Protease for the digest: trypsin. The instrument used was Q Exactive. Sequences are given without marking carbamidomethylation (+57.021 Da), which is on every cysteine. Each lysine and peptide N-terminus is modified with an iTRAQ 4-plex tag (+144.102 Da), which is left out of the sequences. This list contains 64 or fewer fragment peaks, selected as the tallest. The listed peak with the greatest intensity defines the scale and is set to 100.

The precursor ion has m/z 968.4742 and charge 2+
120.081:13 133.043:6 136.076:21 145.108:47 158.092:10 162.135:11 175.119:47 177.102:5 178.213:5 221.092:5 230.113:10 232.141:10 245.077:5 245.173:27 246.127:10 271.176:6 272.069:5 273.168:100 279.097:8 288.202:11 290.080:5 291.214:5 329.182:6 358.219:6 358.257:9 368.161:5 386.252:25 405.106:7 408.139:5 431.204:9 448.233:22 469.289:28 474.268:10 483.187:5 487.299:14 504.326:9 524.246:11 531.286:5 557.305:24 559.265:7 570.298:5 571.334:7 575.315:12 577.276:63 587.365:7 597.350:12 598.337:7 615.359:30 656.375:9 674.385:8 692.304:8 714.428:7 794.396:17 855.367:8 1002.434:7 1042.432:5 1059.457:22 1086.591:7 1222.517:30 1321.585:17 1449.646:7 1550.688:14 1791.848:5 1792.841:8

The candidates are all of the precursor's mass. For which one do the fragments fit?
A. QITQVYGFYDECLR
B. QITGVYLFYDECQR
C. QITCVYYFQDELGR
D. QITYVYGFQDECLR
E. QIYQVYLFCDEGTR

QITQVYGFYDECLR, option A. Matched ions (b and y): 17 for A, 6 for B, 8 for C, 10 for D and 4 for E.

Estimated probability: 0.99
Fragment matches:
mz,ion
175.119,y1
288.202,y2
448.233,y3
577.276,y4
692.304,y5
855.367,y6
1002.434,y7
1059.457,y8
1222.517,y9
1321.585,y10
1449.646,y11
1550.688,y12
273.168,b1
386.252,b2
487.299,b3
615.359,b4
714.428,b5
158.092,y1-NH3
271.176,y2-NH3
431.204,y3-NH3
559.265,y4-H2O
1042.432,y8-NH3
469.289,b3-H2O
597.350,b4-H2O
598.337,b4-NH3
245.173,a1
358.257,a2
587.365,a4
221.092,internal-YG
230.113,internal-TQ
245.077,internal-DE
272.069,internal-EC-H2O
279.097,internal-YD
290.080,internal-EC
329.182,internal-TQV
368.161,internal-YGF
405.106,internal-DEC
408.139,internal-YDE
483.187,internal-GFYD
120.081,immonium F
133.043,immonium C(cam)
136.076,immonium Y
145.108,whole tag